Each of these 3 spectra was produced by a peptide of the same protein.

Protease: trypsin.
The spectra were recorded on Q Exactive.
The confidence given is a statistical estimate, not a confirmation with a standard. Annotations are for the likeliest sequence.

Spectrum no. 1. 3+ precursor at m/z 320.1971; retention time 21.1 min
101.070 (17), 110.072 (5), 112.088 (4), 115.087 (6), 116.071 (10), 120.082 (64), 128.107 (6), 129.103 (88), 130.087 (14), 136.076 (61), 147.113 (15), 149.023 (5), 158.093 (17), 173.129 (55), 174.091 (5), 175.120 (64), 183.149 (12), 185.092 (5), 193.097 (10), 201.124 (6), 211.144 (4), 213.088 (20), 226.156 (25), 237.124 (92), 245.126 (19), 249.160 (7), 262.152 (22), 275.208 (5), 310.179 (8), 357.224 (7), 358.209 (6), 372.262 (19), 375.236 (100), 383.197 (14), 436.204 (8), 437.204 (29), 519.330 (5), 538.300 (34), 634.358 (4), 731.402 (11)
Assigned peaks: y1 +K (147.113); y2 +K (275.208); y3 +P (372.262); y4 +F (519.330); y5 +D (634.358); y1-H2O (129.103); y1-NH3 (130.087); b2-NH3 (211.144); immonium F (120.082)
Suggested sequence: KVPDFPKK
Confidence: high

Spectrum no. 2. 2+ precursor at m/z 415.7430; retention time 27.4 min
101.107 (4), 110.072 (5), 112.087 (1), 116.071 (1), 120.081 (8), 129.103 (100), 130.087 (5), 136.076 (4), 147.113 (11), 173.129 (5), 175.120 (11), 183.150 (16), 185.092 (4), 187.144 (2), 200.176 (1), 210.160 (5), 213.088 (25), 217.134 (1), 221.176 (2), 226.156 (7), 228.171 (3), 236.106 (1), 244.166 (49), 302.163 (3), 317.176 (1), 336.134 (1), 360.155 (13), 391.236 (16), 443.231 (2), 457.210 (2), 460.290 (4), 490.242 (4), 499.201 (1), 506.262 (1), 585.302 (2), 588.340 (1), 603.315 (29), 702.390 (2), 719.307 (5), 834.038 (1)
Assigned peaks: y1 +K (147.113); y2 +P (244.166); y3 +F (391.236); y4 +D (506.262); y5 +P (603.315); y5²⁺ (302.163); y6 +V (702.390); b2 +KV (228.171); y1-H2O (129.103); y1-NH3 (130.087); y2-H2O (226.156); y5-H2O (585.302); b2-H2O (210.160); a1 (101.107); a2 (200.176); int PDF (360.155); int PDFP (457.210); immonium F (120.081)
Suggested sequence: KVPDFPK
Confidence: high

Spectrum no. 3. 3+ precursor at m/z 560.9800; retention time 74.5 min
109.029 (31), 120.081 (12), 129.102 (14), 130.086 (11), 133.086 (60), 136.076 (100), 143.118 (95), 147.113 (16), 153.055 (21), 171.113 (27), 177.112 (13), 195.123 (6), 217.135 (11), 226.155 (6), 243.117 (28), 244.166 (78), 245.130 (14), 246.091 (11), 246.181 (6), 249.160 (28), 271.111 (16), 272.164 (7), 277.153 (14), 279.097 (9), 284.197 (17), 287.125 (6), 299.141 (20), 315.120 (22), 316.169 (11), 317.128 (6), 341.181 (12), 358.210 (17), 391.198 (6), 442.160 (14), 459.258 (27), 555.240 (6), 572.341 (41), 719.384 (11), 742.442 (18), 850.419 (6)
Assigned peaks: y1 +K (147.113); y2 +P (244.166); y3 +N (358.210); y4 +T (459.258); y5 +L (572.341); y7 +GI (742.442); b2 +GI (171.113); b3 +L (284.197); y1-H2O (129.102); y1-NH3 (130.086); y2-H2O (226.155); y3-NH3 (341.181); a2 (143.118); int LY-CO (249.160); int LY (277.153); int YD (279.097); int YYD (442.160); immonium Y (136.076)
Suggested sequence: GILYYDITGILTNPK
Confidence: high

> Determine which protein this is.
Adenine phosphoribosyltransferase (apt, A0A0B7GVQ0, Treponema phagedenis).

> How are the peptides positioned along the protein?
KVPDFPK (70-76), KVPDFPKK (70-77), GILYYDITGILTNPK (78-92).

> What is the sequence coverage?
In residues: 23 of 234, or 10%.